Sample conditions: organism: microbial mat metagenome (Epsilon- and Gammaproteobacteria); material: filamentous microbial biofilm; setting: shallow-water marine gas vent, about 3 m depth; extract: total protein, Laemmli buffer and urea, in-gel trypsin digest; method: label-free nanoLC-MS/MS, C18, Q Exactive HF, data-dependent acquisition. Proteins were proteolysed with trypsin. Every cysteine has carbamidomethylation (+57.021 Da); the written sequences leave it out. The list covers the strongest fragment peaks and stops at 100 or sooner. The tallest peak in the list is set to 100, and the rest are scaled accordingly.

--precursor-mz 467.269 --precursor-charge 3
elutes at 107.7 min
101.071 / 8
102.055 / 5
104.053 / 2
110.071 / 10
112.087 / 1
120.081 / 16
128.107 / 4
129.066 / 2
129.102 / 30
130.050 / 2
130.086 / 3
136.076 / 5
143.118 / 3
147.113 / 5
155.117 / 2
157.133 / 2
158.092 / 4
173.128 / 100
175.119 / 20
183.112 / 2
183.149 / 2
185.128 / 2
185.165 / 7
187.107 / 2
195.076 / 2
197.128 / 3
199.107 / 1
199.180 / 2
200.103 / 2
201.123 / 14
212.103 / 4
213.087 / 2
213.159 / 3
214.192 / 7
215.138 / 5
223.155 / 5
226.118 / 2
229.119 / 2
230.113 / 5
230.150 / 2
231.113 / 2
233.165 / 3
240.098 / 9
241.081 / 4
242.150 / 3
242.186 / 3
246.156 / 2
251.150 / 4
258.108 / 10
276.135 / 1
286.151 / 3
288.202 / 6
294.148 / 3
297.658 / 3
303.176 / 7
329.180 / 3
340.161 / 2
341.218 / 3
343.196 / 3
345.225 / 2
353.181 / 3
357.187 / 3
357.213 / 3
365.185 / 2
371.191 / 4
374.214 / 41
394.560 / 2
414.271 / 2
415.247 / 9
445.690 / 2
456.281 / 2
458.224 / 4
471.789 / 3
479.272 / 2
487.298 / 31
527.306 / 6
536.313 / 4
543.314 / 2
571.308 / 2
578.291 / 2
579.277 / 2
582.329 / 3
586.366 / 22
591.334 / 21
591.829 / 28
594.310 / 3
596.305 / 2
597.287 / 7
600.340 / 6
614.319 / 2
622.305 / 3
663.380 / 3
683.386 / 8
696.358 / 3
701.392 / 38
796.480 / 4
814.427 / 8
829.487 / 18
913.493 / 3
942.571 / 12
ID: SLQEIKDVLAQR - 99%
Elemental formula: C60H106N18O20
Matched intensity: 72%
Measured neutral mass: 1398.785 Da
Order taken from the database: S1-L2
Labelled peaks: 175.119 = y1, 303.176 = y2, 374.214 = y3, 487.298 = y4, 586.366 = y5, 701.392 = y6, 829.487 = y7, 415.247 = y7^2, 942.571 = y8, 471.789 = y8^2, 536.313 = y9^2, 600.340 = y10^2, 201.123 = b2, 329.180 = b3, 458.224 = b4, 571.308 = b5, 814.427 = b7, 913.493 = b8, 158.092 = y1-17, 286.151 = y2-17, 357.187 = y3-17, 683.386 = y6-18, 527.306 = y9-18^2, 591.334 = y10-18^2, 591.829 = y10-17^2, 183.112 = b2-18, 173.128 = a2, 543.314 = a5, 157.133 = LA-28 internal, 185.128 = LA internal, 185.165 = VL-28 internal, 200.103 = AQ internal, 213.159 = VL internal, 214.192 = IK-28 internal, 230.113 = QE-28 internal, 240.098 = QE-18 internal, 242.150 = LQ internal, 242.186 = IK internal, 258.108 = QE internal, 343.196 = KDV internal, 353.181 = LQE-18 internal, 357.213 = IKD internal, 371.191 = LQE internal, 456.281 = IKDV internal, 101.071 = immonium Q, 102.055 = immonium E, 112.087 = immonium R-17